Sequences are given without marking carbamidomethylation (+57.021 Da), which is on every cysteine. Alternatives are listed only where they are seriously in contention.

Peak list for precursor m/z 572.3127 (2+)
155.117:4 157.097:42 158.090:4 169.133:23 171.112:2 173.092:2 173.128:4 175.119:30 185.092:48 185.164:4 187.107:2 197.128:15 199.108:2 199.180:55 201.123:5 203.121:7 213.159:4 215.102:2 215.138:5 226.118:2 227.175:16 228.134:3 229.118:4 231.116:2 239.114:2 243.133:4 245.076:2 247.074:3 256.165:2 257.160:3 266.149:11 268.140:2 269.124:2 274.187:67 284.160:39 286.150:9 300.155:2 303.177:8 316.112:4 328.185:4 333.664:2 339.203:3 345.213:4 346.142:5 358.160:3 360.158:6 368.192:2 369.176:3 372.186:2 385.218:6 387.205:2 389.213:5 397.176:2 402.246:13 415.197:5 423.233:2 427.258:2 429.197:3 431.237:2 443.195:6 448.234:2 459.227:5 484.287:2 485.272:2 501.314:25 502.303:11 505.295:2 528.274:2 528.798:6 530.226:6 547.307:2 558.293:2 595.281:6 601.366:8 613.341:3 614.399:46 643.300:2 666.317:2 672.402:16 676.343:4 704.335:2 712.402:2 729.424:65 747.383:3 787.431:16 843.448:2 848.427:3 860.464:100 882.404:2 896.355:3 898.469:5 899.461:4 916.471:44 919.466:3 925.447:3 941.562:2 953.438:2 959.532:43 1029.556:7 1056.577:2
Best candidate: SPVMDIVVQR (prob. 0.99)
Mods: none; Precursor mass error: -0.8 ppm; Explained intensity: 62%; Cleavages seen: 9 of 9; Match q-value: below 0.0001; Taxon: Ruegeria pomeroyi; Residues whose order the peaks leave open: none
Matched peaks: {"860.464": "y_7", "729.424": "y_6", "185.092": "b_2", "614.399": "y_5", "959.532": "y_8", "157.097": "a_2", "284.160": "b_3", "175.119": "y_1", "501.314": "y_4", "169.133": "internal PV-CO", "197.128": "internal PV", "402.246": "y_3", "266.149": "b_3-H2O", "286.150": "y_2-NH3", "303.177": "y_2", "203.121": "internal VM-CO", "530.226": "b_5", "528.798": "y_9 2+", "385.218": "y_3-NH3", "443.195": "internal PVMD", "360.158": "internal MDI", "346.142": "internal VMD", "415.197": "b_4", "201.123": "internal DI-CO", "459.227": "internal VMDI", "328.185": "internal DIV", "185.164": "internal IV-CO", "213.159": "internal IV", "158.090": "y_1-NH3", "229.118": "internal DI", "228.134": "internal VQ", "247.074": "internal MD", "387.205": "a_4", "712.402": "y_6-NH3", "231.116": "internal VM", "427.258": "internal DIVV", "484.287": "y_4-NH3", "1056.577": "y_9", "256.165": "a_3"}
Probably co-isolated: IIEDAVIDVR [z=2] - b_2 227.175, y_2 274.187, y_3 389.213, y_5 601.366, y_6 672.402, y_7 787.431, y_8 916.471, y_9 1029.556

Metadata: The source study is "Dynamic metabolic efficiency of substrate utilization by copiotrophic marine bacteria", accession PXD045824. The study's record names Alteromonas macleodii and Ruegeria pomeroyi DSS-3. Recorded for this sample: strain: DSS-3; material: cells; medium: acetate. Protein cleavage by trypsin. Measurements were performed with Orbitrap Fusion as the instrument.